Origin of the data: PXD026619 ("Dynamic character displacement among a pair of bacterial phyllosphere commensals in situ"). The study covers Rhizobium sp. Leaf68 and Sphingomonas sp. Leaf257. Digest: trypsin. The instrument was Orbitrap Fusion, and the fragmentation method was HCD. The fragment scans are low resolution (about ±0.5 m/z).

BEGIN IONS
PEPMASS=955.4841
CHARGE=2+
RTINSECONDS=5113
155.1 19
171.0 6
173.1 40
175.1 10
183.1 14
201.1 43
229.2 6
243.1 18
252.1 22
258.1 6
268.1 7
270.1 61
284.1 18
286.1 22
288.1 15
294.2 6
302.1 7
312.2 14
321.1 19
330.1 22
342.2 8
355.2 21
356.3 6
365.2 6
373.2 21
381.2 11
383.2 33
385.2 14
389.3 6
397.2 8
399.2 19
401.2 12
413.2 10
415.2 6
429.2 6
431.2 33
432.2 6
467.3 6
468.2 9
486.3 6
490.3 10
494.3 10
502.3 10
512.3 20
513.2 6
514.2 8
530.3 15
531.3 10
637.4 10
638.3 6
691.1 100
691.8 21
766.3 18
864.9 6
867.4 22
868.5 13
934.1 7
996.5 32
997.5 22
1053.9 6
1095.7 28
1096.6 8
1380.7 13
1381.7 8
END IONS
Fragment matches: 175.1 [y1], 389.3 [y3], 490.3 [y4], 637.4 [y5], 766.3 [y6], 867.4 [y7], 996.5 [y8], 1095.7 [y9], 1380.7 [y12], 691.1 [y12^2], 201.1 [b2], 401.2 [b4], 530.3 [b5], 183.1 [b2-H2O], 383.2 [b4-H2O], 512.3 [b5-H2O], 173.1 [a2], 373.2 [a4], 502.3 [a5], 270.1 [b3-H2O or y2-H2O], 288.1 [b3 or y2], 868.5 [y7 13C], 997.5 [y8 13C], 1096.6 [y9 13C], 1381.7 [y12 13C]
Potential peptides:
  VTSIEPGMVETEFTTIR - very strong
Modifications: none | Calculated mass: 1908.9503 Da | Precursor error: +1.8 ppm | Matched intensity: 57% | Backbone bonds with an ion: 11 of 16 | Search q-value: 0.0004 | Observed mass: 1908.954 Da | Residues the ladder does not order: V1-T2, S3-I4, P6-M8, T15-I16